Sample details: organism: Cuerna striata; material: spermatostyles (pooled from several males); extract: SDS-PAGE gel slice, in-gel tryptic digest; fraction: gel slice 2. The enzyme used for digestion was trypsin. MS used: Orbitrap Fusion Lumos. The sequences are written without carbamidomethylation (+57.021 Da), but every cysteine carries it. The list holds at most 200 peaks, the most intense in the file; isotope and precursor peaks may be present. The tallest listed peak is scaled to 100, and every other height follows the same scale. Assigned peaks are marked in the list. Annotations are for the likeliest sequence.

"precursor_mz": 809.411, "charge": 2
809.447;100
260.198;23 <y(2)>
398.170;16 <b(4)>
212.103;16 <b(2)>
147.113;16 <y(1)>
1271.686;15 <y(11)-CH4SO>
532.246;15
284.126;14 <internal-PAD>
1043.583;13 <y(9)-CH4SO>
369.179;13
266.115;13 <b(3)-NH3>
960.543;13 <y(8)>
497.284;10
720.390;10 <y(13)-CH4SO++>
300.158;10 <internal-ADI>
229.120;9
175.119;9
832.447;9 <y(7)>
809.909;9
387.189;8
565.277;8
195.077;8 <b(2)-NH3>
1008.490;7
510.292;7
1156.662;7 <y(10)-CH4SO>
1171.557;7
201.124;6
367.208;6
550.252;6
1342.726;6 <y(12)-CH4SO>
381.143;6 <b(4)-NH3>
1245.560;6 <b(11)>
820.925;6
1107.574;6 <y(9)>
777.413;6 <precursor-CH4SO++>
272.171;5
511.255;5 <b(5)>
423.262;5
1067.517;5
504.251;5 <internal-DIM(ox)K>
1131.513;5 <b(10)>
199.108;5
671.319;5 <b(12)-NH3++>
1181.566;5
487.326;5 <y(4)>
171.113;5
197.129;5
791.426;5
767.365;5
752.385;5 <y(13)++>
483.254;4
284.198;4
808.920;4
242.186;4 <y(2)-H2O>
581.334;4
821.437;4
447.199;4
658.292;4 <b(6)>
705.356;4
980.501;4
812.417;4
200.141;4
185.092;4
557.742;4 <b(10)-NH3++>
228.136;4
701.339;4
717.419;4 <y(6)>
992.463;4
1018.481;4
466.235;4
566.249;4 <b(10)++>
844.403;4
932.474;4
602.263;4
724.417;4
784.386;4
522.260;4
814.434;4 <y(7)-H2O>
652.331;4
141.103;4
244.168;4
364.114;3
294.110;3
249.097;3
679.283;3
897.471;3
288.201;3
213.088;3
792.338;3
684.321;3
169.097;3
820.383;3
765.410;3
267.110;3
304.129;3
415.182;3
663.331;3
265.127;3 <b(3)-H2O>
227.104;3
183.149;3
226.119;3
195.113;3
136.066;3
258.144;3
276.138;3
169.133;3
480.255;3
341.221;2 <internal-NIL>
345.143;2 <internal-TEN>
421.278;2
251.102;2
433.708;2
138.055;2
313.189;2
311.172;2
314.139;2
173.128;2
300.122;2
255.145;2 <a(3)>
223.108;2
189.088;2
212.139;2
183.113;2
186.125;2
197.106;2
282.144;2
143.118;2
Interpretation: NPADIM(ox)KDTENILK
Match probability: 99%
Could also be: none found
Elemental formula: C68H116N18O25S | Calculated monoisotopic mass: 1616.8080 Da | Share of listed intensity explained: 36% | Backbone bonds with an ion: 11 of 13 | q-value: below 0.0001 | Precursor neutral mass: 1616.807 Da | Residues the ladder does not order: A3-D4, T9-E10